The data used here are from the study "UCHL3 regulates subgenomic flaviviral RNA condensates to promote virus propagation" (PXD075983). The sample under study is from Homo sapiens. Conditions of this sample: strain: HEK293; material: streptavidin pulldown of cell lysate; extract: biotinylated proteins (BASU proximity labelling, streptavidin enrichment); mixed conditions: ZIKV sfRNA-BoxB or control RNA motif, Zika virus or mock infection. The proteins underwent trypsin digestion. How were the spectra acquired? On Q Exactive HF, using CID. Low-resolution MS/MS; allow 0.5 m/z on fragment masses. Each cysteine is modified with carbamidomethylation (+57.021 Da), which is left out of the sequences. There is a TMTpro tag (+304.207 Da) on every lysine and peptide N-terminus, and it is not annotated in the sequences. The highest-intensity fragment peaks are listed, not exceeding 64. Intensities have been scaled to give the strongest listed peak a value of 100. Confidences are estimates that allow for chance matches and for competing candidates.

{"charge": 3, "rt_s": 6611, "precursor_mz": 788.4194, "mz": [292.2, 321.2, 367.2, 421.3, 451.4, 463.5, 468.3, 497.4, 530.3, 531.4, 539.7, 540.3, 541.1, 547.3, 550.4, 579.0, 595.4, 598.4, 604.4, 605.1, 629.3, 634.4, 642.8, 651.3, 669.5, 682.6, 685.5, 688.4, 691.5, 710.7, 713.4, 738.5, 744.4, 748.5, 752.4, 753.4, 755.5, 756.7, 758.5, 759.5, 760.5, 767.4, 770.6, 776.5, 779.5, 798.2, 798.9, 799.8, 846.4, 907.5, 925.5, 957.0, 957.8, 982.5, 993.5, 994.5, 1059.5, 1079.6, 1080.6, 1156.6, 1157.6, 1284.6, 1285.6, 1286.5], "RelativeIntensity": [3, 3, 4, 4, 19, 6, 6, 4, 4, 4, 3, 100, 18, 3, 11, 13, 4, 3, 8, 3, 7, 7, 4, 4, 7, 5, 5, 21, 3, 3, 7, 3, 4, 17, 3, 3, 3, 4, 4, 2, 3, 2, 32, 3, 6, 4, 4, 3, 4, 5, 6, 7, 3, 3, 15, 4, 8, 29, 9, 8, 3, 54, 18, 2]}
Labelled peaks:
540.3,y7^2+
1284.6,b8
1079.6,y7
451.4,y1
1285.6,b8 isotope
993.5,b6
579.0,b7^2+
550.4,y2
1080.6,y7 isotope
604.4,y8^2+
1156.6,b7
634.4,b3
925.5,y5
846.4,b5
994.5,b6 isotope
982.5,y6
691.5,b9^2+
547.3,b2
1157.6,b7 isotope
Matches: {"ELSPDFYQPGPDYVK": 0.99}
Modifications: only the fixed ones
Formula: C98[13C]14H165N19[15N]4O32
Theoretical neutral mass: 2362.2342 Da
Mass error: +0.9 ppm
Matched intensity: 56%
Cleavages seen: 10 of 14
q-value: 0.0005
Precursor neutral mass: 2362.236 Da